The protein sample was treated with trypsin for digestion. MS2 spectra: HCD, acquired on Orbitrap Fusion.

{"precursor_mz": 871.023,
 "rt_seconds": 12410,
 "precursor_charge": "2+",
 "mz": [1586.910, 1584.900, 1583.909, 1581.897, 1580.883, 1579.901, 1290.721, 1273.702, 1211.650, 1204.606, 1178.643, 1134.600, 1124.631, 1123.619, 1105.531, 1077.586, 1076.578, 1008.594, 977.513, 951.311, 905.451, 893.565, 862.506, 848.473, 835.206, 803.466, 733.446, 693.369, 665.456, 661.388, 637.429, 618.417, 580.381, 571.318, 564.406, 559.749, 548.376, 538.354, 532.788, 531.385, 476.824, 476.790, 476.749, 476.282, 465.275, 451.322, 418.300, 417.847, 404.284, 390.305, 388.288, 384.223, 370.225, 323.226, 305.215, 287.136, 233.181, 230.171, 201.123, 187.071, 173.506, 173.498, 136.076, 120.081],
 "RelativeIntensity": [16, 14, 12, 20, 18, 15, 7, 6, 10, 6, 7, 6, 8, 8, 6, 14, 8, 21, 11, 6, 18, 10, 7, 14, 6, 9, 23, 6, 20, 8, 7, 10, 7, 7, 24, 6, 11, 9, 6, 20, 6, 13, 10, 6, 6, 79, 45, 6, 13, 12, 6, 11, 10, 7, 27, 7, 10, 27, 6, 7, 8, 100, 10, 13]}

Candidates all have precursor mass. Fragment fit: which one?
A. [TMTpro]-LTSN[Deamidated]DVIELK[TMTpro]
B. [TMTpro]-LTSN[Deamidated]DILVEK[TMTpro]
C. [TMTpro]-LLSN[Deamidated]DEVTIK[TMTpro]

Answer: C

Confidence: very likely
Peak identities:
- y1+, 451.322
- b1+, 418.300
- intact tag, 305.215
- y2+, 564.406
- b4+, 733.446
- y6+, 1008.594
- y3+, 665.456
- b2+, 531.385
- b5+, 848.473
- a1+, 390.305
- b6+, 977.513
- b3+, 618.417
- y5+, 893.565
- b7+, 1076.578
- y7+ M+1, 1124.631
- y7+, 1123.619
- precursor-NH3++, 862.506
- b9+, 1290.721